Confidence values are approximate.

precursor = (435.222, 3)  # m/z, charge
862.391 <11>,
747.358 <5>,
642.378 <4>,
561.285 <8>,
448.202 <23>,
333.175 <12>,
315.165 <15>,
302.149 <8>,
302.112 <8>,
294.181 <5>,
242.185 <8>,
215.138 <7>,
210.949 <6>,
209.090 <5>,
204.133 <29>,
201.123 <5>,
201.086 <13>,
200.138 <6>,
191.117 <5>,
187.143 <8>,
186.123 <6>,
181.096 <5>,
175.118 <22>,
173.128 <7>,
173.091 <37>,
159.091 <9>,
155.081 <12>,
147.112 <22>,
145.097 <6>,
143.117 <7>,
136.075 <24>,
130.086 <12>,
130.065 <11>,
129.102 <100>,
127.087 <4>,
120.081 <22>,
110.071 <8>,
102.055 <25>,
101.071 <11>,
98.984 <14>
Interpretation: AELKDWIDEGK, probability 0.99
Modifications: none | Chemical formula: C58H90N14O20 | Calculated monoisotopic mass: 1302.6456 Da | Cleavages seen: 8 of 10 | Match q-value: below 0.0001 | Protein: EF-hand domain-containing protein (PHATRDRAFT_55097, B7GBS5) | Location: 394-404 | Observed mass: 1302.644 Da | Order taken from the database: A1-E2, L3-K4
What each peak is: 102.055 = Imm-E | 129.102 = y1-H2O | 130.086 = y1-NH3 | 147.112 = y1 | 159.091 = Imm-W | 173.091 = a2 | 186.123 = y2-H2O | 201.086 = b2 | 204.133 = y2 | 315.165 = y3-H2O | 333.175 = y3 | 448.202 = y4 | 561.285 = y5 | 747.358 = y6 | 862.391 = y7

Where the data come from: The sample comes from Phaeodactylum tricornutum. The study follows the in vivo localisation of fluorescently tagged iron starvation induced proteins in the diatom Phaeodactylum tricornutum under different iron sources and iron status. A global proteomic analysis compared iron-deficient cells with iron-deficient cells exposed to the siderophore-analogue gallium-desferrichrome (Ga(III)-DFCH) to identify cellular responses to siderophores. Conditions of this sample: material: cells. The digest was prepared with trypsin. MS/MS acquired on Q Exactive Plus.